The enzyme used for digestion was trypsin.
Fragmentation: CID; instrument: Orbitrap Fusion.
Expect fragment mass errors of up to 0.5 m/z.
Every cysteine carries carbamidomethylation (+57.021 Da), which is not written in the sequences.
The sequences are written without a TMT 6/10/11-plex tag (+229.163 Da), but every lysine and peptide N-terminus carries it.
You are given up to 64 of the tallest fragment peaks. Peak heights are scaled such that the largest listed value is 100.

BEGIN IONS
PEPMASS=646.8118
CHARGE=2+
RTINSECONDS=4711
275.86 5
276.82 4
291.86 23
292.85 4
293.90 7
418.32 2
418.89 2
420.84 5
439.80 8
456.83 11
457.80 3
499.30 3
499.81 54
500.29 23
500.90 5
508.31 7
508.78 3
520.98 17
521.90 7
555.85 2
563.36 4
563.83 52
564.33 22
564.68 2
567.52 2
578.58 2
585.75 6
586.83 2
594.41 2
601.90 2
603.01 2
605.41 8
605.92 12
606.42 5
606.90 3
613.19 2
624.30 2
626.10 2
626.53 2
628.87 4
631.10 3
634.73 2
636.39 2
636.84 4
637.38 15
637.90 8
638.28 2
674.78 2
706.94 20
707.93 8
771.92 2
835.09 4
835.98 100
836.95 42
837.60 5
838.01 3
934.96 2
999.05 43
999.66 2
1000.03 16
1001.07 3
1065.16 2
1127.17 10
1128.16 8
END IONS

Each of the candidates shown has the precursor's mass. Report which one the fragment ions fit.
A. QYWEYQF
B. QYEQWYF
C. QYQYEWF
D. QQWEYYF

A
Looking at matched b and y ions, we get 10 for A, 4 for B, 4 for C and 2 for D.

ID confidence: near certain, 98%
Fragment ions: 275.86: y2-H2O; 293.90: y2; 439.80: y3-NH3; 456.83: y3; 457.80: y3 13C; 520.98: b2; 521.90: b2 13C; 585.75: y4; 586.83: y4 13C; 637.38: p-H2O²⁺; 706.94: b3; 707.93: b3 13C; 771.92: y5; 835.98: b4; 836.95: b4 13C; 999.05: b5; 1127.17: b6; 1128.16: b6 13C